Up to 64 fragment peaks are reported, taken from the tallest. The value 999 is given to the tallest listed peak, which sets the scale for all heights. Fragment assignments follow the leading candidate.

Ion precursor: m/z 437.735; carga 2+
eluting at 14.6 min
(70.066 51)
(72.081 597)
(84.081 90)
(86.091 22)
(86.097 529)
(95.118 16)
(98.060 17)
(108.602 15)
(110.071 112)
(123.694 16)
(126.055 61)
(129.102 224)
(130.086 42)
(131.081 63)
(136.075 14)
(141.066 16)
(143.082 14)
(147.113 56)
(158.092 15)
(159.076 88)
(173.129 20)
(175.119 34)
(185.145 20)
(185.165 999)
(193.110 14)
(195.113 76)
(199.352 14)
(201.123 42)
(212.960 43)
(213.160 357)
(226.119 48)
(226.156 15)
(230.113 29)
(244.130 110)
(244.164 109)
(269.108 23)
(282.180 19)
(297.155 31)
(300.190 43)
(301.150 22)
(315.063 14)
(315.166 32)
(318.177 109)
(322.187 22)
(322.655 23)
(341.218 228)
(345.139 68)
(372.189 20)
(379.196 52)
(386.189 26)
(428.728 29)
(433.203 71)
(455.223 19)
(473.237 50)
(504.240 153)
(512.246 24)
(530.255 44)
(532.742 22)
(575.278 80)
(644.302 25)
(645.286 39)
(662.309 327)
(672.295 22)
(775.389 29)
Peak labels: 318.177 (y3 +KGN), 433.203 (y4 +D), 504.240 (y5 +A), 575.278 (y6 +A), 662.309 (y7 +S), 775.389 (y8 +L), 213.160 (b2 +VL), 300.190 (b3 +S), 301.150 (y3-NH3), 644.302 (y7-H2O), 645.286 (y7-NH3), 322.655 (y7-H2O^2), 379.196 (y8-H2O^2), 282.180 (b3-H2O), 185.165 (a2), 428.728 (parent-H2O^2), 131.081 (SA-CO internal), 141.066 (SA-H2O internal), 143.082 (AA internal), 159.076 (SA internal), 173.129 (LS-CO internal), 201.123 (LS internal), 230.113 (SAA internal), 244.130 (DK internal), 315.166 (ADK internal), 345.139 (SAAD internal), 372.189 (ADKG internal), 72.081 (V immonium), 84.081 (K-NH3 immonium), 86.097 (L/I immonium)
Best candidate: VLSAADKGN
Estimated confidence: 99%
Modifications: none
Molecular formula: C36H63N11O14
Calculated monoisotopic mass: 873.4556 Da
Cleavages seen: 6 of 8
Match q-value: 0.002
Precursor neutral mass: 873.455 Da

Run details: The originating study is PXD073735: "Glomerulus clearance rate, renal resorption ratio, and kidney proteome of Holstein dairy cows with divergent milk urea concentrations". Taxonomy: Bos taurus. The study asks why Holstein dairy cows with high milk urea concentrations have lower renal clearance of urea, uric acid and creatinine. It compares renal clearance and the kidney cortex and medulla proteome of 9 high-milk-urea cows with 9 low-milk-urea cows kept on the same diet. Sample conditions: strain: German Holstein; material: kidney cortex and medulla; medium: total mixed ration, 15% crude protein. Proteins were cut into peptides with trypsin. What were the spectra measured on? Q Exactive HF.